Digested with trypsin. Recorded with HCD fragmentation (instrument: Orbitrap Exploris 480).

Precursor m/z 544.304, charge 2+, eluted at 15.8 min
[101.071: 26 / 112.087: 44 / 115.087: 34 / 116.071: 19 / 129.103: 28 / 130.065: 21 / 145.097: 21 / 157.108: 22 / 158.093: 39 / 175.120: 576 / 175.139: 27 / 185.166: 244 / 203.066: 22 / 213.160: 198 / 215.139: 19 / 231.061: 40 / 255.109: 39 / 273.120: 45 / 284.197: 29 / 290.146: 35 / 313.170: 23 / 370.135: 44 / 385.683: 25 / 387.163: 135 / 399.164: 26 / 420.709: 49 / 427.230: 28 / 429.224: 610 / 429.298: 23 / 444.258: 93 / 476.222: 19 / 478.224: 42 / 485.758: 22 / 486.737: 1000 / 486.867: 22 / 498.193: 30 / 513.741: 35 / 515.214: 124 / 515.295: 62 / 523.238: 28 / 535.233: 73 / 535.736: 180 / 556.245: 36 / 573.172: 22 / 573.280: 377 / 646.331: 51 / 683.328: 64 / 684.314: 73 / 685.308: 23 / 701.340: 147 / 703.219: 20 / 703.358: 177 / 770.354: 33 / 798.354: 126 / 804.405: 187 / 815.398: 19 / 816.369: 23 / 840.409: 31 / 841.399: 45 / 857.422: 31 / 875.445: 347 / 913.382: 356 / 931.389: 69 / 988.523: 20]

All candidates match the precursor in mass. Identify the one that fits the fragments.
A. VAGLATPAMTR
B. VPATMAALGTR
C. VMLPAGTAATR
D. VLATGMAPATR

D. In terms of matched b and y ions, the counts are 2 for A, 2 for B, 2 for C and 10 for D.

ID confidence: 99%
Ions assigned:
112.087	imm. R-NH3
157.108	y1-H2O
158.093	y1-NH3
175.120	y1
185.166	a2
213.160	b2
284.197	b3
427.230	y4-NH3
429.224	y9-H2O^2
444.258	y4
485.758	y10-H2O^2
515.295	y5
646.331	y6
703.358	y7
804.405	y8
875.445	y9
988.523	y10